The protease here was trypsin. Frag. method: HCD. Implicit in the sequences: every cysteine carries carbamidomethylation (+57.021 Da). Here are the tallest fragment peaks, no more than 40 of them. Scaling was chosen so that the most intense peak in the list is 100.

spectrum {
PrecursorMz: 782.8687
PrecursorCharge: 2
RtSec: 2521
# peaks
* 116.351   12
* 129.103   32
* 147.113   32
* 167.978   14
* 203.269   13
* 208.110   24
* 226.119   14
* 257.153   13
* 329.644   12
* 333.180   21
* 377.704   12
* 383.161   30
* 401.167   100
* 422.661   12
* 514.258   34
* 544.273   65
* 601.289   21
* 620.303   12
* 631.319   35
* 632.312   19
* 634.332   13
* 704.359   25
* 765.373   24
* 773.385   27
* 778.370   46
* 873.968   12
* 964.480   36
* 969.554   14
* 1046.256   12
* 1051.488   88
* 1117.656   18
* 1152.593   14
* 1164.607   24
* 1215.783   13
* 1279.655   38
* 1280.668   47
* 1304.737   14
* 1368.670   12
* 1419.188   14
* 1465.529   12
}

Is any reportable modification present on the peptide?
Yes - acetylation on the N-terminus.

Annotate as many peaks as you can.
| m/z | ion |
|---|---|
| 147.113 | y_1 +K |
| 333.180 | y_3 +GE |
| 544.273 | y_5 +PN |
| 778.370 | y_7 +FS |
| 1051.488 | y_9 +SW |
| 704.359 | y_12 2+ +KDI |
| 401.167 | b_3 +[Acetyl]-DKD |
| 514.258 | b_4 +I |
| 601.289 | b_5 +S |
| 129.103 | y_1-H2O |
| 383.161 | b_3-H2O |

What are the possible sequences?
  [Acetyl]-DKDISWFSPNGEK [0.99]

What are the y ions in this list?
y1, y3, y5, y7, y9 and y12.